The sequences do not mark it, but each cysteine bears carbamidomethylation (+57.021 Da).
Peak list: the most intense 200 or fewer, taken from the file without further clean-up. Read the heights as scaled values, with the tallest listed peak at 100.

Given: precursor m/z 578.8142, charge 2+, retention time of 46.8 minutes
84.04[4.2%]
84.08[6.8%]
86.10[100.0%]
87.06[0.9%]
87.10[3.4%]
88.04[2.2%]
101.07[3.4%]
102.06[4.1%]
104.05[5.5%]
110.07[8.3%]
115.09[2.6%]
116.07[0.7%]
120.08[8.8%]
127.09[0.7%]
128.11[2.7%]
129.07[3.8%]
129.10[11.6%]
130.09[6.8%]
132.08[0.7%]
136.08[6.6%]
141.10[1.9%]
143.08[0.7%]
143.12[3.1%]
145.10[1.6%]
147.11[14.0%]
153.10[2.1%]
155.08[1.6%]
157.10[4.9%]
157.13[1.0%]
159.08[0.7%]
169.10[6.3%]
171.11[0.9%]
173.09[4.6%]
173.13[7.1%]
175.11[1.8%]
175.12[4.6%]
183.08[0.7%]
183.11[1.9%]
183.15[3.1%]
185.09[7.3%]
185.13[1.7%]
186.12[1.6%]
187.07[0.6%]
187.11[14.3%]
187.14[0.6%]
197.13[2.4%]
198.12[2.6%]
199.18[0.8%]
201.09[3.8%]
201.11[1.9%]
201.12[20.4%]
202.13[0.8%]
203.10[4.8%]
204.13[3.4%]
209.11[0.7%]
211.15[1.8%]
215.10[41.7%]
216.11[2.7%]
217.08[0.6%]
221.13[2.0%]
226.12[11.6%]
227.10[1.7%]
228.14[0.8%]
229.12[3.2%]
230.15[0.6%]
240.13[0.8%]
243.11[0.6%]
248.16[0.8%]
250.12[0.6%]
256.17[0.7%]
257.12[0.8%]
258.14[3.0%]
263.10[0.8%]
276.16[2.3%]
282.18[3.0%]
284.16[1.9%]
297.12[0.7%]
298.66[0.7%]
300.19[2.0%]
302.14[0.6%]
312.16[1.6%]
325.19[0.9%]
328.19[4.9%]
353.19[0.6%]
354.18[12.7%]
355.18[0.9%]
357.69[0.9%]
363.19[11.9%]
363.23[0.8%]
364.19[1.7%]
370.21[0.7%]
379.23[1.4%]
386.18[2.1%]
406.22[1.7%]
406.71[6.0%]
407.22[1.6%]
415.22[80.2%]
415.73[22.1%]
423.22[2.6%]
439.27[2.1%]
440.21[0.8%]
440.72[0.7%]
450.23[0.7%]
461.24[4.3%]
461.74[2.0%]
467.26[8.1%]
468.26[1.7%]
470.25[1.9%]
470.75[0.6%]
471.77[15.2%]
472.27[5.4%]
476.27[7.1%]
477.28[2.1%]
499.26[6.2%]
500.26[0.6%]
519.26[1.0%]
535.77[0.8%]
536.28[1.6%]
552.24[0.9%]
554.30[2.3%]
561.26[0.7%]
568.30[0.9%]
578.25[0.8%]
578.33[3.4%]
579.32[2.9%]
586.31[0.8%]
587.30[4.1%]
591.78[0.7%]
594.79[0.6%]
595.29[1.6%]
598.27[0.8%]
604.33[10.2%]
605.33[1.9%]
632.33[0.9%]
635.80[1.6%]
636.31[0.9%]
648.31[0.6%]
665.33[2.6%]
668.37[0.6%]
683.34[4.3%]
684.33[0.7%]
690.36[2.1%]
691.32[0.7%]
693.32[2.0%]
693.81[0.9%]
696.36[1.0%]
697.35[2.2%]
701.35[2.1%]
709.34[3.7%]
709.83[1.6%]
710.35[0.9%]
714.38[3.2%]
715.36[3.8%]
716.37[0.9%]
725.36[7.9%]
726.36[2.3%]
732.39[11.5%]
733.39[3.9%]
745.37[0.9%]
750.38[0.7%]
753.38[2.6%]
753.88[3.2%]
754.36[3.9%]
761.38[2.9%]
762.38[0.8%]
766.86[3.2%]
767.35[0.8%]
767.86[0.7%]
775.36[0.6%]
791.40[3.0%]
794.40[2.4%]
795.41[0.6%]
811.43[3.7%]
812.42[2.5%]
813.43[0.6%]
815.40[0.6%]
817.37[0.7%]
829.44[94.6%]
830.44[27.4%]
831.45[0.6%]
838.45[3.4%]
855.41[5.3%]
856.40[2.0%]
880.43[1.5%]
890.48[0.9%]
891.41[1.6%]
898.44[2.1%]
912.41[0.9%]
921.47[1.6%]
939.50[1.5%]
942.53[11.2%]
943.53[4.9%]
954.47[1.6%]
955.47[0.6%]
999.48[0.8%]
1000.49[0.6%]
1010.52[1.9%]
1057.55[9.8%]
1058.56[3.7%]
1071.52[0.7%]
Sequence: VDLPQQISEK
How sure: 99%
Mods: none; Theoretical neutral mass: 1155.6136 Da; Intensity explained: 72%; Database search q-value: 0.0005; Order taken from the database: none
Peaks accounted for: Imm-E-H2O at 84.04, Imm-K-NH3 at 84.08, Imm-L/I at 86.10, Imm-L/I iso1 at 87.10, Imm-D at 88.04, Imm-Q at 101.07, Imm-E at 102.06, y1-H2O at 129.10, y1-NH3 at 130.09, y1 at 147.11, int. IS-CO at 173.13, int. IS-H2O at 183.11, int. LP-CO at 183.15, a2 at 187.11, int. PQ-CO at 198.12, int. IS at 201.12, int. IS iso1 at 202.13, int. LP at 211.15, b2 at 215.10, b2 iso1 at 216.11, int. SE at 217.08, int. PQ at 226.12, int. DL at 229.12, int. QQ at 257.12, y2-H2O at 258.14, y2 at 276.16, a3 at 300.19, b3 at 328.19, int. PQQ at 354.18, int. PQQ iso1 at 355.18, y6-H2O++ at 357.69, y3 at 363.19, y3 iso1 at 364.19, int. QQI at 370.21, y7-H2O++ at 406.22, y7-NH3++ at 406.71, y7-NH3++ iso1 at 407.22, y7++ at 415.22, y7++ iso1 at 415.73, int. LPQQ at 467.26, int. LPQQ iso1 at 468.26, y8++ at 471.77, y8++ iso1 at 472.27, y4 at 476.27, y4 iso1 at 477.28, int. PQQIS at 554.30, y5-NH3 at 587.30, y5 at 604.33, y5 iso1 at 605.33, int. PQQISE at 683.34, int. PQQISE iso1 at 684.33, y6-H2O at 714.38, y6-NH3 at 715.36, y6-NH3 iso1 at 716.37, y6 at 732.39, y6 iso1 at 733.39, y7-H2O at 811.43, y7-NH3 at 812.42, y7-NH3 iso1 at 813.43, y7 at 829.44, y7 iso1 at 830.44, y7 iso2 at 831.45, y8 at 942.53, y8 iso1 at 943.53, b9 at 1010.52, y9 at 1057.55, y9 iso1 at 1058.56

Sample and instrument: Material from Methylocystis hydrogenophila was analysed. Sample details: strain: SC2; material: cells. The proteins underwent trypsin digestion. Instrument for these spectra: Q Exactive.